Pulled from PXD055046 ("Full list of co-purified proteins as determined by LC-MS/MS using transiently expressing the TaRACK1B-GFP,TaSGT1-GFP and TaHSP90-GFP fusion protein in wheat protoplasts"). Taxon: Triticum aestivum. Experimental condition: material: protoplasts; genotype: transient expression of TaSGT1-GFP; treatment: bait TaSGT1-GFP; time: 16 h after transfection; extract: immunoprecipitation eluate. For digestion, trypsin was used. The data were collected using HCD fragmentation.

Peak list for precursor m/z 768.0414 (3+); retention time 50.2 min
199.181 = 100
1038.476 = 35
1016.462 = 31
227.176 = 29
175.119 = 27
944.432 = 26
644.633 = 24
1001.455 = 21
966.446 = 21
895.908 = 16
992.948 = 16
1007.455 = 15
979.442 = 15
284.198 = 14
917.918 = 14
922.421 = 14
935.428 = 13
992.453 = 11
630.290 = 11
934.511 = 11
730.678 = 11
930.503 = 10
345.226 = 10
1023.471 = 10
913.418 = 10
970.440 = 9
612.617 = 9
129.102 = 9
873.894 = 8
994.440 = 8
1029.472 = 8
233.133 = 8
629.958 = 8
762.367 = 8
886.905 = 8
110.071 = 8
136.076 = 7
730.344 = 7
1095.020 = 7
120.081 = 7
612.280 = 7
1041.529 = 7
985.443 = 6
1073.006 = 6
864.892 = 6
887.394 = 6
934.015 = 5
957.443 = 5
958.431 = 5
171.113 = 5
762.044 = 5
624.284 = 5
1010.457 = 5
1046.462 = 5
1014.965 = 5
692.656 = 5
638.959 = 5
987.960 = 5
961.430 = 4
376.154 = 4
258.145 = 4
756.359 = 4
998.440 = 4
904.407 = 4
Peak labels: Y immonium = 136.076, IG internal = 171.113, y1 = 175.119, a2 = 199.181, b2 = 227.176, IGS internal = 258.145, b3 = 284.198, y3 = 345.226, y20^3+ = 692.656, y21^3+ = 730.344, y21^3+ M+1 = 730.678, prec-H2O^3+ = 762.044, prec-NH3^3+ = 762.367, y17^2+ = 917.918, y9 = 930.503, y18-H2O^2+ = 957.443, y18^2+ = 966.446, y19-NH3^2+ = 1001.455, y20-H2O^2+ = 1029.472, y20^2+ = 1038.476, y21^2+ = 1095.020
Peptide: LIGSPPGYVGYTEGGQLTEAVR plus a potassium ion in place of a proton (+37.956 Da), site not determined
Estimated confidence: 0.40